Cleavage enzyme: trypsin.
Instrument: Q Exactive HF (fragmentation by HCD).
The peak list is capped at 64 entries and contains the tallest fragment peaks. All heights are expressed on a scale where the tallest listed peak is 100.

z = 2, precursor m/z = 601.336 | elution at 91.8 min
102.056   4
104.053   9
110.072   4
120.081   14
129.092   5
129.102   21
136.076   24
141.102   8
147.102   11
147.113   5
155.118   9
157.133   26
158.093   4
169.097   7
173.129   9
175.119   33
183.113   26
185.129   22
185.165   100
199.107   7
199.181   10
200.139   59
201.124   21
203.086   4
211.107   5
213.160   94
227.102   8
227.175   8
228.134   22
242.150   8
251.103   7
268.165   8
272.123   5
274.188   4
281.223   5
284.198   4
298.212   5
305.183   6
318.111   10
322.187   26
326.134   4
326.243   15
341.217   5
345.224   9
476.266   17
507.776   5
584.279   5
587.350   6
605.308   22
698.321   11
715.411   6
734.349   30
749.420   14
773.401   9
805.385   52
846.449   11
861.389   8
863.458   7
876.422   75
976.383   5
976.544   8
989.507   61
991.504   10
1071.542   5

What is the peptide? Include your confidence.
VLLAAEEMAVR
Confidence: near certain

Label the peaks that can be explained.
102.06 imm(E) | 104.05 imm(M) | 157.13 LA-CO internal | 158.09 y1-NH3 | 175.12 y1 | 185.13 LA internal | 185.17 a2 | 199.18 LL-CO internal | 203.09 MA internal | 213.16 b2 | 227.18 LL internal | 272.12 AAE internal | 274.19 y2 | 298.21 LLA internal | 326.24 b3 | 345.22 y3 | 476.27 y4 | 605.31 y5 | 734.35 y6 | 805.39 y7 | 876.42 y8 | 989.51 y9